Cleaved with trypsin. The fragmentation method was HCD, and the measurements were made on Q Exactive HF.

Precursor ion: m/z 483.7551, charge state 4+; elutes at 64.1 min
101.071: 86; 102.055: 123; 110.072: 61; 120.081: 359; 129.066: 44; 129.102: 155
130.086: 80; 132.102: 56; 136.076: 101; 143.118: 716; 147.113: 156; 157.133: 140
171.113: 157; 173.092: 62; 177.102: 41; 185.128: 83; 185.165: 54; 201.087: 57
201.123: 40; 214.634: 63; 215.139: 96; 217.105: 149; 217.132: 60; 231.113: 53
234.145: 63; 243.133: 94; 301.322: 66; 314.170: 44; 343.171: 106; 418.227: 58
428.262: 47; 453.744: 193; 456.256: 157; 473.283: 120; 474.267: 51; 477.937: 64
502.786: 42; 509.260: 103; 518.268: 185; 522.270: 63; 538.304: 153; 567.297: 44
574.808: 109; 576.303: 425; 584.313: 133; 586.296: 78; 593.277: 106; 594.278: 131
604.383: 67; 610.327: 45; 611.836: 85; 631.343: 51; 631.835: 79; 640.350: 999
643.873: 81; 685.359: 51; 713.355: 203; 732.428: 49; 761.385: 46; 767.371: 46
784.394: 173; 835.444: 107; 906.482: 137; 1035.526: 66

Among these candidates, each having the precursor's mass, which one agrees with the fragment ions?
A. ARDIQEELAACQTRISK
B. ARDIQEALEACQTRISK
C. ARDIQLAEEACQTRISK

B, which is ARDIQEALEACQTRISK. Number of matched b and y ions: 13 for A, 17 for B and 13 for C.

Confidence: high
Fragment annotation:
* 147.113 = y1
* 234.145 = y2
* 604.383 = y5
* 732.428 = y6
* 835.444 = y7
* 418.227 = y7++
* 906.482 = y8
* 453.744 = y8++
* 1035.526 = y9
* 518.268 = y9++
* 574.808 = y10++
* 610.327 = y11++
* 343.171 = b3
* 456.256 = b4
* 584.313 = b5
* 713.355 = b6
* 784.394 = b7
* 129.102 = y1-H2O
* 130.086 = y1-NH3
* 509.260 = y9-H2O++
* 767.371 = b7-NH3
* 428.262 = a4
* 685.359 = a6
* 314.170 = int(EAL)
* 101.071 = Imm-Q
* 102.055 = Imm-E